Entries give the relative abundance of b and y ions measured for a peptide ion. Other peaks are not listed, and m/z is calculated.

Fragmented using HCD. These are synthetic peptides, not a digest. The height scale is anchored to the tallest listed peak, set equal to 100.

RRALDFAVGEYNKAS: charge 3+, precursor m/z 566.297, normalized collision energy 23
106.0499  6 y1
177.0870  17 y2
305.1819  8 y3
306.6824  100 b5++
380.2166  3 b6++
415.7352  8 b7++
419.2249  5 y4
434.2140  3 y8++
465.2694  25 b8++
493.7802  5 b9++
558.3015  61 b10++
582.2882  5 y5
639.8331  47 b11++
696.8546  85 b12++
760.9020  52 b13++
768.3522  7 y7
796.4206  2 b14++
867.4207  4 y8
1085.5262  18 y10

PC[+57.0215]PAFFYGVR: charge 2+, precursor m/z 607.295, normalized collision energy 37
175.1190  8 y1
258.0907  25 b2
274.1874  1 y2
331.2088  3 y3
426.1806  1 b4
478.7531  2 y8++
494.2722  6 y4
558.7684  1 y9++
641.3406  11 y5
788.4090  18 y6
859.4461  16 y7
956.4988  100 y8
1116.5295  7 y9

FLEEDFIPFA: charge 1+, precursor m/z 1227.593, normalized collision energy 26
237.1234  5 y2
261.1598  24 b2
334.1761  47 y3
390.2024  20 b3
447.2602  17 y4
519.2449  18 b4
634.2719  75 b5
781.3403  100 b6
894.4244  32 b7
991.4771  2 b8
1138.5455  1 b9

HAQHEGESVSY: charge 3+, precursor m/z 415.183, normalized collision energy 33
182.0812  100 y1
209.1033  19 b2
237.6140  9 b4++
269.1132  26 y2
302.1353  28 b5++
330.6461  36 b6++
337.1619  13 b3
395.1674  55 b7++
438.6834  60 b8++
474.2208  26 b4
603.2634  14 b5
660.2849  4 b6
789.3275  10 b7
876.3595  11 b8

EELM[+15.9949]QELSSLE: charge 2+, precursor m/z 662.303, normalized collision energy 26
148.0604  100 y1
259.0925  12 b2
261.1445  78 y2
348.1765  14 y3
372.1765  8 b3
435.2086  24 y4
519.2119  14 b4
548.2926  17 y5
647.2705  17 b5
677.3352  5 y6
776.3131  73 b6
805.3938  5 y7
889.3972  55 b7
976.4292  19 b8
1063.4612  37 b9
1176.5453  7 b10

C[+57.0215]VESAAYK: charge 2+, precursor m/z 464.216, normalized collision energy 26
147.1128  14 y1
260.1064  28 b2
310.1761  24 y2
381.2133  10 y3
389.1489  6 b3
452.2504  8 y4
539.2824  28 y5
618.2552  2 b6
668.3250  100 y6
767.3934  10 y7

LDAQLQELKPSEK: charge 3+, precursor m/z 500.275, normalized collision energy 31
147.1128  39 y1
229.1183  59 b2
300.1554  10 b3
428.2140  7 b4
460.2402  49 y4
536.3058  35 y9++
541.2980  9 b5
588.3351  17 y5
600.3351  24 y10++
635.8537  99 y11++
693.3672  100 y12++
958.5204  23 y8
1071.6045  15 y9

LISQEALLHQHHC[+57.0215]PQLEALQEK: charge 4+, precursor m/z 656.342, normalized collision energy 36
147.1128  65 y1
227.1754  59 b2
276.1554  15 y2
404.2140  15 y3
517.2980  14 y4
528.2902  13 y9++
588.3351  57 y5
608.3055  13 y10++
676.8350  26 y11++
717.3777  35 y6
745.3644  13 y12++
799.3973  39 y20+++
809.3937  13 y13++
830.4618  31 y7
877.9232  47 y14++
934.4652  43 y15++
991.0073  35 y16++
1026.5258  43 y17++
1055.5731  100 y9
1091.0471  53 y18++
1215.6038  32 y10
1352.6627  24 y11

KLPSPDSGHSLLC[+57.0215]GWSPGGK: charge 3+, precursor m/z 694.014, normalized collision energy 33
147.1128  20 y1
204.1343  17 y2
242.1863  17 b2
261.1557  16 y3
358.2085  100 y4
445.2405  35 y5
460.2352  4 b9++
503.7513  11 b10++
631.3198  4 y6
688.3413  23 y7
721.8459  9 y14++
827.8857  41 y16++
848.3719  24 y8
871.4017  15 y17++
919.9282  47 y18++
961.4560  20 y9
976.4702  5 y19++
1074.5400  7 y10
1161.5721  11 y11

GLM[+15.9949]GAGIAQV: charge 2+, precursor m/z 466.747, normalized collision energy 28
118.0863  100 y1
171.1128  14 b2
246.1448  20 y2
317.1819  10 y3
318.1482  8 b3
446.2068  21 b5
503.2282  27 b6
616.3123  50 b7
687.3494  23 b8

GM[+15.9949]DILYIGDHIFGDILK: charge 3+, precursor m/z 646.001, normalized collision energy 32
147.1128  59 y1
205.0641  67 b2
260.1969  33 y2
320.0911  100 b3
373.2809  18 y3
433.1751  8 b4
471.7740  9 y8++
545.3293  16 y5
557.7982  44 y10++
614.3402  50 y11++
692.3978  51 y6
695.8719  80 y12++
752.4139  79 y13++
805.4818  21 y7
808.9560  14 y14++
866.4694  33 y15++
942.5407  20 y8
1114.5891  64 y10
1227.6732  36 y11
1390.7366  20 y12

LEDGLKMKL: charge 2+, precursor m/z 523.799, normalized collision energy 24
132.1019  51 y1
243.1339  91 b2
260.1969  13 y2
358.1609  14 b3
402.7360  33 y7++
415.1823  5 b4
458.2520  51 b8++
467.2573  59 y8++
519.3323  9 y4
528.2664  8 b5
689.4379  19 y6
787.4019  31 b7
804.4648  100 y7
933.5074  32 y8

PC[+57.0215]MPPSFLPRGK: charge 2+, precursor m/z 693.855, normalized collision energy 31
147.1128  6 y1
258.0907  73 b2
389.1312  30 b3
402.7400  1 y7++
451.2664  9 y8++
457.2881  8 y4
486.1839  4 b4
499.7927  65 y9++
565.3130  7 y10++
570.3722  4 y5
592.2912  2 b10++
645.3283  3 y11++
717.4406  3 y6
804.4727  5 y7
901.5254  29 y8
930.4212  3 b8
998.5782  100 y9
1129.6187  29 y10
1289.6493  5 y11